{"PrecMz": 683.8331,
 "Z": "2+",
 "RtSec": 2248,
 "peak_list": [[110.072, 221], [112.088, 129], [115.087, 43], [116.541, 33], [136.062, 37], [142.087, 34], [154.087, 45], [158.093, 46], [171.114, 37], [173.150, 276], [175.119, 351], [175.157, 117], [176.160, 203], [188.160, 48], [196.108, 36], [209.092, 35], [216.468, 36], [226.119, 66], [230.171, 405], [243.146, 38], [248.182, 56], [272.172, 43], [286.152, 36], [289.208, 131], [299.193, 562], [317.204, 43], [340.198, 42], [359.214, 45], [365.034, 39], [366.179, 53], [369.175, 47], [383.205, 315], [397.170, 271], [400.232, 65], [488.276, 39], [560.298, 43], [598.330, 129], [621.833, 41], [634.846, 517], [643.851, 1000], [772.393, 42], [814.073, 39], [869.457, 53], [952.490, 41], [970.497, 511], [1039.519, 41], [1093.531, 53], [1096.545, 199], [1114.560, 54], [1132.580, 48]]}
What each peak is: 175.119 (y1); 400.232 (y3); 598.330 (y5); 772.393 (y7); 970.497 (y9); 397.170 (b1); 158.093 (y1-NH3); 286.152 (y2-NH3); 383.205 (y3-NH3); 952.490 (y9-H2O); 869.457 (b7-H3PO4); 369.175 (a1); 634.846 (prec-H3PO4²⁺); 112.088 (immonium R-NH3); 230.171 (intact tag)
Candidate sequences:
#1 [TMT6plex]-S[Phospho]PTSSPTPQR [confident]
Molecular formula: C51[13C]4H93N15[15N]O22P
Monoisotopic mass: 1365.6492 Da
Matched intensity: 43%
Protein match: Dynamin-1 (Dnm1, P39053)
Residues: 774-783
Protein's organism: Mus musculus

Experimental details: The sample is from Mus musculus. Experimental condition: method: TMT labelled, phosphopeptide enrichment, LC-MS/MS. The enzyme used for digestion was trypsin. Fragment ions were generated by HCD.